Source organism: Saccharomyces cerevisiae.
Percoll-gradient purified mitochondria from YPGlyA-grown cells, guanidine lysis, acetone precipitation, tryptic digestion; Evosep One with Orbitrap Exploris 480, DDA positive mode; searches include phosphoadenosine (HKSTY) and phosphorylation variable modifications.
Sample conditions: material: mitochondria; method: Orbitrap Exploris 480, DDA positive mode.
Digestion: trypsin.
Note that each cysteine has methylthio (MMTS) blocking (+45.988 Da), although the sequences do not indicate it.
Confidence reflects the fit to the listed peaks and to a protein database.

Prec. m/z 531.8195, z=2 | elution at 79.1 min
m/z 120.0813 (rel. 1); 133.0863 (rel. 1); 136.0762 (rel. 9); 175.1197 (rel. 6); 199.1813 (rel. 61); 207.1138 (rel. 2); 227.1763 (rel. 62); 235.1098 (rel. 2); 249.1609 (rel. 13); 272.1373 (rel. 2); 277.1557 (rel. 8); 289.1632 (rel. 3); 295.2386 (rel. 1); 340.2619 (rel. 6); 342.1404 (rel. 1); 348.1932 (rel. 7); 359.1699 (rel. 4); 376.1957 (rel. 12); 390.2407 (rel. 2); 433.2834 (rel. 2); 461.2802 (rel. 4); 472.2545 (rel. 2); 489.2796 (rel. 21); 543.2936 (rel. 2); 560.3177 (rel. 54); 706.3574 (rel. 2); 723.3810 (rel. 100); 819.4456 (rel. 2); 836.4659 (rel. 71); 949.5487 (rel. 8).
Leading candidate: ILIRQLER with a sodium ion in place of a proton (+21.982 Da) (unlocalised) 0.70
Interpreted peaks: y(5) = 723.3810, y(6) = 836.4659, b(2) = 227.1763, a(2) = 199.1813, y(7) = 949.5487, b(3) = 340.2619, y(1) = 175.1197, y(5)-NH3 = 706.3574, y(6)-NH3 = 819.4456